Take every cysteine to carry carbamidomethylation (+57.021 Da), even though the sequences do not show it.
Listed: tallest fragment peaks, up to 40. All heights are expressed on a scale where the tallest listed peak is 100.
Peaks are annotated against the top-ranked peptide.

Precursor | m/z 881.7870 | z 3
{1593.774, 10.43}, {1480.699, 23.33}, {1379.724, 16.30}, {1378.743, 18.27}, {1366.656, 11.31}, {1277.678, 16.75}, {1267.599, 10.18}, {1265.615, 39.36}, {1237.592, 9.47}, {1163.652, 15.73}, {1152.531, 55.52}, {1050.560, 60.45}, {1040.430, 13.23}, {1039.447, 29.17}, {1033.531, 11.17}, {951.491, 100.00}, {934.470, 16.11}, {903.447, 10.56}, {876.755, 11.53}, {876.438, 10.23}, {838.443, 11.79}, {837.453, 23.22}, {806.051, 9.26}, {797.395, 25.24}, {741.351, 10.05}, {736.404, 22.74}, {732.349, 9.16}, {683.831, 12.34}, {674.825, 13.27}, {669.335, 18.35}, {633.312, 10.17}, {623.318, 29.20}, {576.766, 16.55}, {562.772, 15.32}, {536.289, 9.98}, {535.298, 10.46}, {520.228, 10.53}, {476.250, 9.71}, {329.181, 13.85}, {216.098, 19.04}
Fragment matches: 216.098 is internal TN, 329.181 is internal ITN, 476.250 is y(8)^2, 520.228 is b(8)^2, 536.289 is y(4), 576.766 is b(9)^2, 623.318 is y(5), 633.312 is b(10)^2, 674.825 is b(11)-H2O^2, 683.831 is b(11)^2, 732.349 is b(12)-NH3^2, 736.404 is y(6), 797.395 is b(13)^2, 837.453 is y(7), 934.470 is y(8)-NH3, 951.491 is y(8), 1033.531 is y(9)-NH3, 1039.447 is b(8), 1050.560 is y(9), 1152.531 is b(9), 1163.652 is y(10), 1265.615 is b(10), 1277.678 is y(11), 1366.656 is b(11), 1378.743 is y(12), 1480.699 is b(12), 1593.774 is b(13)
Top candidate: FSEFERNELITNLVNTLSTCKK, confident, 99%
Modified residues: only the fixed ones | Molecular formula: C115H187N31O38S | Calculated monoisotopic mass: 2642.3374 Da | Mass error: +0.7 ppm | Matched intensity: 80% | Bond coverage: 11 of 21 | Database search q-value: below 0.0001 | Taxon: Bacillus atrophaeus | Residues the ladder does not order: F1-E8, T19-K22

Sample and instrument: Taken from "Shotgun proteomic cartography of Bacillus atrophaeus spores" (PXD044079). Species of origin: Bacillus atrophaeus ATCC 9372. Enzyme: trypsin. Instrument used: Q Exactive HF.